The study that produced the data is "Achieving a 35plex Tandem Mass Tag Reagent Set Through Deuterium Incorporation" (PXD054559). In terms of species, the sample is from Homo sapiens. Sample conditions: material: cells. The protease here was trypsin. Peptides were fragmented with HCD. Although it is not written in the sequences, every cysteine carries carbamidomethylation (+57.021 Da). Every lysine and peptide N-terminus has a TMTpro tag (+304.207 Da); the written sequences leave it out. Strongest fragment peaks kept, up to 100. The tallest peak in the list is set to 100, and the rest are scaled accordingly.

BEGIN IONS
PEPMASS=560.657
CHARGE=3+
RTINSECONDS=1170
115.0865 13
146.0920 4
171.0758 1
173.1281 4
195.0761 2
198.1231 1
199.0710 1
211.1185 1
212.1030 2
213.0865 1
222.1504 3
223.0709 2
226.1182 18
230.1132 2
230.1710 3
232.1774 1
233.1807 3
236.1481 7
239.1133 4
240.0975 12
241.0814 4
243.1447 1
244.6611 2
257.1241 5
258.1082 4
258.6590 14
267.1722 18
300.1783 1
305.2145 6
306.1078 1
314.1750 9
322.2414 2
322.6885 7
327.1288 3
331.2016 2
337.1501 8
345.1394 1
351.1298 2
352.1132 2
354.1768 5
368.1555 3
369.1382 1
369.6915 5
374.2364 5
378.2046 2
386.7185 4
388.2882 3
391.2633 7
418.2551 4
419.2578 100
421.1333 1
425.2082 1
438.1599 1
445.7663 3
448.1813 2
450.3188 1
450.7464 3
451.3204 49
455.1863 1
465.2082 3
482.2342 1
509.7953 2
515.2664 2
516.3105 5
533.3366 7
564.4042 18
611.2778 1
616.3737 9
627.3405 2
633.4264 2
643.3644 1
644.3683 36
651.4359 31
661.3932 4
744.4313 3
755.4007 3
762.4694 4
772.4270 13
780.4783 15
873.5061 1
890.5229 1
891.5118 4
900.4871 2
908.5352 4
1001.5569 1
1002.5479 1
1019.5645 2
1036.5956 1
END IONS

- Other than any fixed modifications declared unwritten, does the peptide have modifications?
  No, nothing to report.

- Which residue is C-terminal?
  Lysine, K.

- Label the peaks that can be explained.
  int PQ-CO (198.1231), int PQ (226.1182), int QE-CO (230.1132), int QE-H2O (240.0975), int QQ (257.1241), int QE (258.1082), tag ion (305.2145), int QES-H2O (327.1288), int QES (345.1394), int PQQ (354.1768), a(1) (391.2633), b(1) (419.2578), y(5)-H2O++ (445.7663), y(1) (451.3204), int PQQQ (482.2342), y(6)-H2O++ (509.7953), b(2) (516.3105), y(2) (564.4042), int PQQQE (611.2778), a(3) (616.3737), b(3)-NH3 (627.3405), y(3)-H2O (633.4264), b(3) (644.3683), y(3) (651.4359), a(4) (744.4313), b(4)-NH3 (755.4007), y(4)-H2O (762.4694), b(4) (772.4270), y(4) (780.4783), y(5)-H2O (890.5229), y(5)-NH3 (891.5118), b(5) (900.4871), y(5) (908.5352), y(6)-NH3 (1019.5645), y(6) (1036.5956)

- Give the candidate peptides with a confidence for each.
  NPQQQESLK - 99%

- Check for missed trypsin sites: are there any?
  Missed cleavages: none.

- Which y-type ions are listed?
  y1, y2, y3, y4, y5 and y6.